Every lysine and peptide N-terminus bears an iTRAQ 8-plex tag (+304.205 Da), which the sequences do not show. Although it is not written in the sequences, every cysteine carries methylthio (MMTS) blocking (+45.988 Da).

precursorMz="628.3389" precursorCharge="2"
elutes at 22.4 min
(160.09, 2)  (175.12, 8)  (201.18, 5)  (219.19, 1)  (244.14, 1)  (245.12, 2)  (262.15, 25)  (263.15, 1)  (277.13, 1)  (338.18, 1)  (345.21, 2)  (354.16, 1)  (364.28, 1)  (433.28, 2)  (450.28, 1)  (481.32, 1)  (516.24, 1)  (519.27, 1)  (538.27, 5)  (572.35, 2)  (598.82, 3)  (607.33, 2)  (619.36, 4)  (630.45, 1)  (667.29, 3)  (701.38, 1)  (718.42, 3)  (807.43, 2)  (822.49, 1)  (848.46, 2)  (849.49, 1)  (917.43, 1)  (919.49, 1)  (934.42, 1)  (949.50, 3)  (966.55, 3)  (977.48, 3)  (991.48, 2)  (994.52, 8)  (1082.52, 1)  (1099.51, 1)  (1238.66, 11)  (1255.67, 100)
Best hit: QREFESR
Match confidence: 98%
Modifications: only the fixed ones
Error: +0.7 ppm
Intensity explained: 29%
Backbone bonds with an ion: 5 of 6
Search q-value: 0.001
Order not fixed by the main ion series: F4-E5
What each peak is: 262.15 [y_2], 175.12 [y_1], 994.52 [b_5], 538.27 [y_4], 667.29 [y_5], 718.42 [b_3], 977.48 [b_5-NH3], 245.12 [y_2-NH3], 433.28 [b_1], 572.35 [b_2-NH3], 848.46 [b_4-NH3], 244.14 [y_2-H2O], 701.38 [b_3-NH3]

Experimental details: Organism of origin: Homo sapiens. Sample conditions: strain: Calu-3; material: cells. Proteolysis was carried out with trypsin. Note that the instrument was TripleTOF 5600.